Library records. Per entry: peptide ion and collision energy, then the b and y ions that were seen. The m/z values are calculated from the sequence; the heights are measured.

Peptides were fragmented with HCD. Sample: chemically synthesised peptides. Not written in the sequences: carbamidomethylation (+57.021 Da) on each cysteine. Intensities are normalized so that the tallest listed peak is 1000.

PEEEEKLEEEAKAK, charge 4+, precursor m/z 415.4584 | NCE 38
147.113 / 709 "y1"
209.145 / 389 "y4^2"
218.150 / 1000 "y2"
227.103 / 781 "b2"
338.187 / 44 "y6^2"
346.245 / 443 "y3"
356.145 / 630 "b3"
417.282 / 567 "y4"
428.208 / 128 "b7^2"
485.188 / 391 "b4"
546.325 / 281 "y5"
614.230 / 285 "b5"
675.367 / 321 "y6"
742.325 / 65 "b6"
804.410 / 236 "y7"
917.494 / 134 "y8"

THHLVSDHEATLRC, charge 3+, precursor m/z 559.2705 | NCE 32
179.048 / 117 "y1"
239.114 / 1000 "b2"
335.150 / 60 "y2"
376.173 / 219 "b3"
395.696 / 34 "b7^2"
443.714 / 241 "y7^2"
448.234 / 80 "y3"
464.225 / 149 "b8^2"
489.257 / 78 "b4"
501.227 / 42 "y8^2"
528.747 / 136 "b9^2"
544.743 / 161 "y9^2"
549.281 / 248 "y4"
564.265 / 39 "b10^2"
588.325 / 48 "b5"
594.277 / 251 "y10^2"
614.789 / 14 "b11^2"
620.318 / 718 "y5"
650.819 / 389 "y11^2"
671.331 / 14 "b12^2"
675.357 / 12 "b6"
719.349 / 960 "y12^2"
749.361 / 522 "y6"
790.384 / 162 "b7"
886.420 / 169 "y7"
927.443 / 11 "b8"
1001.447 / 41 "y8"
1088.479 / 185 "y9"
1187.547 / 248 "y10"
1300.631 / 42 "y11"

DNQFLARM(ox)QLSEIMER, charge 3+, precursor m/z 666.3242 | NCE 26
175.119 / 85 "y1"
230.077 / 203 "b2"
358.136 / 449 "b3"
505.204 / 119 "b4"
548.286 / 128 "y4"
560.764 / 90 "b9^2"
617.306 / 104 "b10^2"
618.288 / 83 "b5"
654.824 / 483 "y10^2"
677.329 / 368 "y5"
690.342 / 882 "y11^2"
746.884 / 981 "y12^2"
764.361 / 937 "y6"
820.418 / 1000 "y13^2"
845.426 / 427 "b7"
877.445 / 229 "y7"
884.448 / 353 "y14^2"

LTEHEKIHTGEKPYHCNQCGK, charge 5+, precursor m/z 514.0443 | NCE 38
147.113 / 504 "y1"
204.134 / 820 "y2"
215.139 / 244 "b2"
364.165 / 1000 "y3"
388.496 / 98 "y9^3"
452.182 / 636 "y7^2"
481.241 / 104 "b4"
492.223 / 209 "y4"
493.215 / 241 "y12^3"
526.898 / 168 "y13^3"
533.713 / 115 "y8^2"
572.584 / 204 "y14^3"
582.240 / 492 "y9^2"
606.266 / 556 "y5"
610.279 / 378 "y15^3"
610.283 / 378 "b5"
646.287 / 245 "y10^2"
695.991 / 258 "y17^3"
738.378 / 147 "b6"
739.319 / 502 "y12^2"
741.678 / 465 "y18^3"
766.297 / 961 "y6"
789.843 / 613 "y13^2"
858.372 / 276 "y14^2"
903.356 / 372 "y7"
914.914 / 122 "y15^2"
1066.419 / 140 "y8"
1163.472 / 363 "y9"

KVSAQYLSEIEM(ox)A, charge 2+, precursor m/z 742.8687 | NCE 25
228.171 / 55 "b2"
237.090 / 1000 "y2"
315.203 / 40 "b3"
366.133 / 469 "y3"
386.240 / 55 "b4"
479.217 / 168 "y4"
503.764 / 84 "b9^2"
514.298 / 171 "b5"
560.306 / 116 "b10^2"
608.260 / 56 "y5"
624.827 / 212 "b11^2"
677.362 / 194 "b6"
695.292 / 182 "y6"
698.345 / 195 "b12^2"
790.446 / 466 "b7"
808.376 / 88 "y7"
877.478 / 158 "b8"
971.439 / 91 "y8"
1006.520 / 431 "b9"
1099.498 / 19 "y9"
1119.604 / 602 "b10"
1170.535 / 22 "y10"
1248.647 / 474 "b11"

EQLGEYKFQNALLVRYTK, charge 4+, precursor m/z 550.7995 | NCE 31
147.113 / 134 "y1"
248.160 / 46 "y2"
258.108 / 269 "b2"
284.166 / 10 "y4^2"
333.700 / 27 "y5^2"
371.193 / 26 "b3"
390.242 / 118 "y6^2"
424.711 / 4 "b7^2"
446.784 / 123 "y7^2"
451.594 / 13 "y11^3"
482.303 / 92 "y8^2"
494.293 / 113 "y12^3"
539.324 / 139 "y9^2"
548.647 / 400 "y13^3"
557.257 / 6 "b5"
567.325 / 85 "y4"
591.661 / 63 "y14^3"
597.325 / 10 "b15^3"
603.354 / 89 "y10^2"
610.668 / 1000 "y15^3"
648.363 / 426 "y16^3"
666.393 / 232 "y5"
676.888 / 271 "y11^2"
685.362 / 65 "b17^3"
740.935 / 121 "y12^2"
779.477 / 302 "y6"
822.467 / 110 "y13^2"
886.988 / 21 "y14^2"
892.561 / 128 "y7"
915.499 / 82 "y15^2"
963.599 / 34 "y8"
1077.641 / 35 "y9"
1205.700 / 6 "y10"